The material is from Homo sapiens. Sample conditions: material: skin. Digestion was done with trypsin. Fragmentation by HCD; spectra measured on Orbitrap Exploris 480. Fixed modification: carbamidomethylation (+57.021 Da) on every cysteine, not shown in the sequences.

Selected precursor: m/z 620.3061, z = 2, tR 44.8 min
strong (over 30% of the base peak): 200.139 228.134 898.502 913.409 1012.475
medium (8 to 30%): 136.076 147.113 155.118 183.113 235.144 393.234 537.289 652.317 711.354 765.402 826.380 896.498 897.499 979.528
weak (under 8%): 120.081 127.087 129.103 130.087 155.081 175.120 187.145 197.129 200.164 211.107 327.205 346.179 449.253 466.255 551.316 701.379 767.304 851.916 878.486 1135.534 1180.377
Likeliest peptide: NIVSDCSAFVK [very strong]
Modified residues: only the fixed ones | Calculated monoisotopic mass: 1238.5965 Da | Matched intensity: 55% | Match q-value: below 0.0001 | Source protein: Long-chain-fatty-acid--CoA ligase 1 (ACSL1, P33121) | Protein positions: 292-302 | Order not shown by the fragments: N1-I2, S7-V10
Labelled peaks: 200.139 (a2); 228.134 (b2); 1012.475 (y9); 913.409 (y8); 711.354 (y6); 826.380 (y7); 147.113 (y1); 327.205 (b3); 130.087 (y1-NH3); 129.103 (y1-H2O); 120.081 (imm F); 211.107 (b2-NH3); 551.316 (y5)